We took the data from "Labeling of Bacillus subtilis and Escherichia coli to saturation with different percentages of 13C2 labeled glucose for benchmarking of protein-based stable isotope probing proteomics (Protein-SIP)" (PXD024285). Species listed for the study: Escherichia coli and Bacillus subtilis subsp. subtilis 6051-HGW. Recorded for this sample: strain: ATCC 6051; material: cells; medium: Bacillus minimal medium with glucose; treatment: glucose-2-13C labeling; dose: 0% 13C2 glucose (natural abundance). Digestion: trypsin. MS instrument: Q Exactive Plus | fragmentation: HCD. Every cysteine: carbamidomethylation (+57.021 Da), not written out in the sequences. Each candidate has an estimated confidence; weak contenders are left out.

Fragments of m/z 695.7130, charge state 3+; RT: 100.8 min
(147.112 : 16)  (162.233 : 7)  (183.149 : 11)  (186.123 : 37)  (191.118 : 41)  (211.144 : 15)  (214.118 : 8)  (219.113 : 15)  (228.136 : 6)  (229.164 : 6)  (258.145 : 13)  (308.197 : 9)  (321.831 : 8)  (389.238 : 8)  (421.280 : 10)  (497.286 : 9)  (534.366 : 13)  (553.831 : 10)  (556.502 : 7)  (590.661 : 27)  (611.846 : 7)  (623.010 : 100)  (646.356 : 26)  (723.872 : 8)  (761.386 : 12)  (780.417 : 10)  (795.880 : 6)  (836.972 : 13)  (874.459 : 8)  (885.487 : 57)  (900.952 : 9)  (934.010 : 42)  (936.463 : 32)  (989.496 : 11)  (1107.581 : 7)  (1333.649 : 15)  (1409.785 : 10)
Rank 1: FAPPLIISKEDLDWAIEK - 99%
Intensity explained: 74%; Bond coverage: 12 of 17; Protein's organism: Bacillus subtilis; Precursor neutral mass: 2084.117 Da
Interpreted peaks: y1 at 147.112; y3 at 389.238; y5 at 646.356; y6 at 761.386; y7 at 874.459; y8 at 989.496; y11 at 1333.649; y12^2 at 723.872; y13^2 at 780.417; y14^2 at 836.972; y15^2 at 885.487; y15^3 at 590.661; y16^2 at 934.010; y16^3 at 623.010; b2 at 219.113; y2-18 at 258.145; a2 at 191.118; internal PL-28 at 183.149; internal PL at 211.144; internal PPL at 308.197; internal PPLI at 421.280; internal PPLII at 534.366